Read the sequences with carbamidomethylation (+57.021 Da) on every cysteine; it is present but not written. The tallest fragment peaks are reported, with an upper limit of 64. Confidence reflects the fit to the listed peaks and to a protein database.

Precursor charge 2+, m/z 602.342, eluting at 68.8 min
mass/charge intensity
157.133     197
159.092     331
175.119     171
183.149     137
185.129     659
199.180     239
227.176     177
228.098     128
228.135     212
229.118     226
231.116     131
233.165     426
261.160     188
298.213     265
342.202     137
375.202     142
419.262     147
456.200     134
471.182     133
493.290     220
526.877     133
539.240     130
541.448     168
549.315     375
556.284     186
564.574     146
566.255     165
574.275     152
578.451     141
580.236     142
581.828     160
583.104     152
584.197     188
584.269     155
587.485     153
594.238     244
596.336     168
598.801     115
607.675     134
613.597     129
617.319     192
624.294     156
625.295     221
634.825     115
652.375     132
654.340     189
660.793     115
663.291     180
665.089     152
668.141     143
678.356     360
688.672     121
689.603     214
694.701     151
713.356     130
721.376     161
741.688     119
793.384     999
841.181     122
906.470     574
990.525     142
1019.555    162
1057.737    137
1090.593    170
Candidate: LALLDEFQVR
ID confidence: high
Modified residues: none | Formula: C55H90N14O16 | Intensity explained: 33% | From protein: Uncharacterized protein (TGME49_249550, S8EVQ2) | Protein positions: 800-809
Peak annotations:
y1	175.119
y4	549.315
y5	678.356
y6	793.384
y7	906.470
y8	1019.555
y9	1090.593
b2	185.129
b3	298.213
a2	157.133
int(LLD)	342.202
int(FQV)	375.202

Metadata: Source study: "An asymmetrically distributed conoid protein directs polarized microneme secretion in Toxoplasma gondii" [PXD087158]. This sample is of Toxoplasma gondii ME49 origin. Digestion was done with trypsin.